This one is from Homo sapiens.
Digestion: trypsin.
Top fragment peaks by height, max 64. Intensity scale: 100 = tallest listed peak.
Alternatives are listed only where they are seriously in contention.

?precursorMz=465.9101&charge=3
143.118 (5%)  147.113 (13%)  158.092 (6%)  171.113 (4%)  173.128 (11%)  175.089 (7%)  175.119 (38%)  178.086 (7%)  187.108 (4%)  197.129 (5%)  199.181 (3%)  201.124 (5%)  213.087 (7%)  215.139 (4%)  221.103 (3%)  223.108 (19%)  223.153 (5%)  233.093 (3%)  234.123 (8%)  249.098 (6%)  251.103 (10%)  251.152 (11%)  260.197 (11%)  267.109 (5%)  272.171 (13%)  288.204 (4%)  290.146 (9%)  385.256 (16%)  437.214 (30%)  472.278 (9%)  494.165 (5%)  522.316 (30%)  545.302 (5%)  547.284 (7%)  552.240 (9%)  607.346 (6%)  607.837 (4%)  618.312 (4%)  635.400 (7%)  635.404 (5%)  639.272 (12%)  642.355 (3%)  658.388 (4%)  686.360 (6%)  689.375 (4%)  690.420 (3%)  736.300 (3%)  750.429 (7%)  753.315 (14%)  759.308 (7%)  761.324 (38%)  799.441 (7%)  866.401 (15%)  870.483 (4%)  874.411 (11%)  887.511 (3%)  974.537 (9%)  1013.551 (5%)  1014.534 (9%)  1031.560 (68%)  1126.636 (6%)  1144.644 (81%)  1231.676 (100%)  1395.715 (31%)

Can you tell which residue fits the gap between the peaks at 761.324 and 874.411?
Spacing 113.087 -> leucine or isoleucine (L/I), residue mass 113.084.

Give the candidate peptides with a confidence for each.
1. RETC(cam)VDLHLPR (confidence 0.99)

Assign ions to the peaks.
158.092 is y1-NH3; 175.119 is y1; 272.171 is y2; 385.256 is y3; 522.316 is y4; 635.400 is y5; 750.429 is y6; 761.324 is b6; 874.411 is b7; 1395.715 is precursor

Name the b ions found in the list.
b6 and b7.